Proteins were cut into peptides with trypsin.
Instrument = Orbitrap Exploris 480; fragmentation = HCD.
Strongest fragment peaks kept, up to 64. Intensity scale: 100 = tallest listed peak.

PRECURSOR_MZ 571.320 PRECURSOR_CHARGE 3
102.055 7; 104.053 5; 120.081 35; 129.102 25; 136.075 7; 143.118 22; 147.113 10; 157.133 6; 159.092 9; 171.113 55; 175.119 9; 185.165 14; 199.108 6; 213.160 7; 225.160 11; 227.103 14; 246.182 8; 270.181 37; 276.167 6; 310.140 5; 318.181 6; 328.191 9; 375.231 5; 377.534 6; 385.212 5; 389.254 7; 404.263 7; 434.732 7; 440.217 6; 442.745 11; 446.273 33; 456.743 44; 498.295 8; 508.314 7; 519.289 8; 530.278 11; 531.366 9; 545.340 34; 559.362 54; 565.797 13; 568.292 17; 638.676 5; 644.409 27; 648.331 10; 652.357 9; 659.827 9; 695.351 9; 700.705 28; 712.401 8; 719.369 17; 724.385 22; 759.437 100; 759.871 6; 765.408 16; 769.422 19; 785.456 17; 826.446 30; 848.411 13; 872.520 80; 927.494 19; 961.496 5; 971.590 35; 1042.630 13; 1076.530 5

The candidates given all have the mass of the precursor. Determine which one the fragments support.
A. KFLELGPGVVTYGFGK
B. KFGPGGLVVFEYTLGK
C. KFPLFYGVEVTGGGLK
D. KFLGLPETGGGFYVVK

Answer: D
The number of matched b and y ions is 5 for A, 2 for B, 2 for C and 14 for D.

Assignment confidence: confident
Matched peaks: 559.36: b5 | 120.08: Imm-F | 446.27: b4 | 826.45: y8 | 129.10: y1-H2O | 927.49: y9 | 769.42: y7 | 785.46: b7 | 568.29: y11-H2O^2 | 147.11: y1 | 531.37: a5 | 328.19: y5^2 | 246.18: y2 | 712.40: y6 | 508.31: y4 | 136.08: Imm-Y | 389.25: b3 | 102.06: Imm-E | 276.17: b2 | 318.18: internal-FLG | 385.21: y7^2
Likely also present: VAVIDVVALSR, charge 2, m/z 571.35; its peaks: 171.11: b2 | 175.12: y1 | 270.18: b3 | 375.23: y3 | 498.30: b5 | 545.34: y5 | 644.41: y6 | 759.44: y7 | 872.52: y8 | 971.59: y9 | 1042.63: y10